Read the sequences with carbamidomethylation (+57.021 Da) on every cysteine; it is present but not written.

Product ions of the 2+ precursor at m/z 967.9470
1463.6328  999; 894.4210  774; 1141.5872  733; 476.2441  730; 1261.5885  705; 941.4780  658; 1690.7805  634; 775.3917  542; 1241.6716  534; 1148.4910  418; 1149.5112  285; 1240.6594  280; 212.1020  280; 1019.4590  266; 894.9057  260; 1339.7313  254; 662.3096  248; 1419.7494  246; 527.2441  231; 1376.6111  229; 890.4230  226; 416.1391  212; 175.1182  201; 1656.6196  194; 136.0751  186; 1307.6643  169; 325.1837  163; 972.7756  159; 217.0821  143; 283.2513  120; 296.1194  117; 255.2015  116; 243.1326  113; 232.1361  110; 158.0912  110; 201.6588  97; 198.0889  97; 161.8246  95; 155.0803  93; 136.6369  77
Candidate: FPGGLSDLEEDIADTAER, 90%
Modified residues: none; Precursor mass error: -5.7 ppm; Bond coverage: 12 of 17; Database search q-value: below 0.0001; Neutral mass: 1933.879 Da
Peaks accounted for:
175.1182 y1
476.2441 y4
662.3096 y6
775.3917 y7
890.4230 y8
1019.4590 y9
1148.4910 y10
1261.5885 y11
1376.6111 y12
1463.6328 y13
1690.7805 y16
894.4210 y17^2
158.0912 y1-NH3
155.0803 int. PG
212.1020 int. PGG
217.0821 int. DT
243.1326 int. LE
325.1837 int. PGGL
527.2441 int. PGGLSD

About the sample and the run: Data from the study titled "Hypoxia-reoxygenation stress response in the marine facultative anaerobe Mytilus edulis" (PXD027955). organism=Mytilus edulis. Recorded for this sample: material: digestive gland mitochondria; extract: phosphoprotein enrichment; treatment: hypoxia-reoxygenation (10 min anoxia, 15 min reoxygenation). Digestion of the proteins employed trypsin. The mass spectrometer was Q Exactive.